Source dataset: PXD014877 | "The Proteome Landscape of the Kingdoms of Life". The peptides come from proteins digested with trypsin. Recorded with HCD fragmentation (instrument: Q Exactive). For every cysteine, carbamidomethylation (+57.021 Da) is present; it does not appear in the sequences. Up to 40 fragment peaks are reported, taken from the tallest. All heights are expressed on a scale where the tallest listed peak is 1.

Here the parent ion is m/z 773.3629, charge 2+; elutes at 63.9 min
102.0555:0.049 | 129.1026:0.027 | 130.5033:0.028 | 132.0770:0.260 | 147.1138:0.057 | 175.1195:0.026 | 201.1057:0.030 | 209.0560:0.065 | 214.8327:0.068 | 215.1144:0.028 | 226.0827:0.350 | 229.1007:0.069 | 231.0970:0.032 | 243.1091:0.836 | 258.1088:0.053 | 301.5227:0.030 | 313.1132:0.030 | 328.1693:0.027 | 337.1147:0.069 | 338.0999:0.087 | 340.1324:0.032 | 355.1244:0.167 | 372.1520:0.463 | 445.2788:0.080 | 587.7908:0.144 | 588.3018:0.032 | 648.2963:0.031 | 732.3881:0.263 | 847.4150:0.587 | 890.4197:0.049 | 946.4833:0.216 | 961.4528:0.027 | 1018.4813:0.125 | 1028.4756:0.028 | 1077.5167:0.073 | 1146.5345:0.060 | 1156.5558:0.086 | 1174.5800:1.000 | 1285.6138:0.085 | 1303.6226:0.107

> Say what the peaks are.
y1 +K at 147.1138 | y4 +GQI at 445.2788 | y7 +GTE at 732.3881 | y8 +N[Deamidated] at 847.4150 | y9 +V at 946.4833 | y10 +M at 1077.5167 | y11 +P at 1174.5800 | y11(2+) at 587.7908 | y12 +E at 1303.6226 | b2 +NQ at 243.1091 | b3 +E at 372.1520 | y1-H2O at 129.1026 | y11-H2O at 1156.5558 | y12-H2O at 1285.6138 | b2-NH3 at 226.0827 | b3-NH3 at 355.1244 | a2 at 215.1144 | int(PM-CO) at 201.1057 | int(PM) at 229.1007 | int(TE) at 231.0970 | int(QE) at 258.1088 | int(PMV) at 328.1693 | imm E at 102.0555

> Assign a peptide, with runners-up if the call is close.
NQEPMVN[Deamidated]GTEGQIK - 99%

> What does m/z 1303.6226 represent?
What appears at m/z 1303.6226 is y12, namely the last 12 residues (EPMVNGTEGQIK), charge 1+.

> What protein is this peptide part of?
Striatin (STRN, A0A8V0Y0R2, Gallus gallus), residues 221 to 234.